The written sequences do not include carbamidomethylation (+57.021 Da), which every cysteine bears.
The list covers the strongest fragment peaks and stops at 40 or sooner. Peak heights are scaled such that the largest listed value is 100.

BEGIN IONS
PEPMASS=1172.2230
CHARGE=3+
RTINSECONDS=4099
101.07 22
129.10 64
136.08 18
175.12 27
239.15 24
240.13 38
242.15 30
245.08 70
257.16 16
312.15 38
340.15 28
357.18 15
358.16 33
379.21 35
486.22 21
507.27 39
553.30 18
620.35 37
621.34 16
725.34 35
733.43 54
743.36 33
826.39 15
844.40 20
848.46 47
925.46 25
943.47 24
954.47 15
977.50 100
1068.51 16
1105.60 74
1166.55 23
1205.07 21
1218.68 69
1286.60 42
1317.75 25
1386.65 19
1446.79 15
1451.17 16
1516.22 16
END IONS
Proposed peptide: EDIQKETVYCLNDDDETEVLKEDIIQGFR
Confidence: confident, 99%
Monoisotopic mass: 3513.6457 Da; Intensity explained: 84%; Backbone bonds with an ion: 20 of 28; Organism: Homo sapiens
Fragment assignments: {"y1+": 175.12, "y3+": 379.21, "y4+": 507.27, "y5+": 620.35, "y6+": 733.43, "y7+": 848.46, "y8+": 977.50, "y9+": 1105.60, "y9++": 553.30, "y10+": 1218.68, "y11+": 1317.75, "y12+": 1446.79, "y18++": 1068.51, "y20++": 1205.07, "y21++": 1286.60, "y23++": 1386.65, "y24++": 1451.17, "b2+": 245.08, "b3+": 358.16, "b4+": 486.22, "b6+": 743.36, "b7+": 844.40, "b8+": 943.47, "b3-H2O+": 340.15, "b6-H2O+": 725.34, "b7-H2O+": 826.39, "b8-H2O+": 925.46, "prec-NH3+++": 1166.55, "internal IQ": 242.15, "internal QK": 257.16, "internal DIQ": 357.18, "imm Q": 101.07, "imm Y": 136.08}

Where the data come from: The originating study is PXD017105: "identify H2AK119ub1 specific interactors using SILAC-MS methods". Organism: Homo sapiens. SILAC-labelled 293T nuclear extract; pull-down with biotinylated H2A or H2AK119ub1 mononucleosomes on streptavidin beads; light and heavy eluates combined, in-gel digested; nano-LC-MS/MS on Easy nLC 1000 with Q Exactive. Conditions of this sample: strain: HEK293T; material: nuclear extract pull-down; extract: mononucleosome pull-down, in-gel digest; bait: H2AK119ub1 mononucleosome and unmodified H2A mononucleosome mixed. The protease used was trypsin. Acquisition details: instrument Q Exactive, fragmentation HCD.